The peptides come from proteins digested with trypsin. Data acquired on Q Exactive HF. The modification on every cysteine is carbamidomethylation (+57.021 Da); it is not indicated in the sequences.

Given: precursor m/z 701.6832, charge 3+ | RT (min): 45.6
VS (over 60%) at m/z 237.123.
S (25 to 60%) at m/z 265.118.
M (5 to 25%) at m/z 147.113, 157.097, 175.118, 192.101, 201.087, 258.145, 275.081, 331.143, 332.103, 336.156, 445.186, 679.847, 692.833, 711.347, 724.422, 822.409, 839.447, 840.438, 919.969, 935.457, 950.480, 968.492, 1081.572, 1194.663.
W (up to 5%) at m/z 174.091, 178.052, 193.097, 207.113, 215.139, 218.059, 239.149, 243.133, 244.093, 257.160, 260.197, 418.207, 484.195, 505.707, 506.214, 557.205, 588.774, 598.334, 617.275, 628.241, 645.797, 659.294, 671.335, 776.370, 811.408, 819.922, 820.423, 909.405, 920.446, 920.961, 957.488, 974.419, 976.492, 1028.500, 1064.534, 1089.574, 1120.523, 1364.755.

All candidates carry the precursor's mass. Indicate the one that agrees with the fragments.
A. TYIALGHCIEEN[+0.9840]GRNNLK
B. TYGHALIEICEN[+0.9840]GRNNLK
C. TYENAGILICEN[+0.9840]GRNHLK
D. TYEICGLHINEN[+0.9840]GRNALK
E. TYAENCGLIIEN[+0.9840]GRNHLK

TYAENCGLIIEN[+0.9840]GRNHLK, listed as E. Per candidate, the matched b and y ions number 4 for A, 4 for B, 7 for C, 4 for D and 12 for E.

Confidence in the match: 98%
Peak identities:
| m/z | ion |
|---|---|
| 237.12 | a2 |
| 265.12 | b2 |
| 724.42 | y6 |
| 1081.57 | y9 |
| 968.49 | y8 |
| 839.45 | y7 |
| 1194.66 | y10 |
| 147.11 | y1 |
| 331.14 | internal CGL |
| 950.48 | y8-H2O |
| 336.16 | b3 |
| 445.19 | internal NCGL |
| 275.08 | internal NC |
| 919.97 | y16(2+) |
| 201.09 | internal AE |
| 332.10 | internal NCG |
| 1364.76 | y12 |
| 215.14 | internal IE-CO |
| 260.20 | y2 |
| 218.06 | internal CG |
| 820.42 | y14(2+) isotope |
| 244.09 | internal EN |
| 243.13 | internal IE |
| 811.41 | y14-NH3(2+) |
| 819.92 | y14(2+) |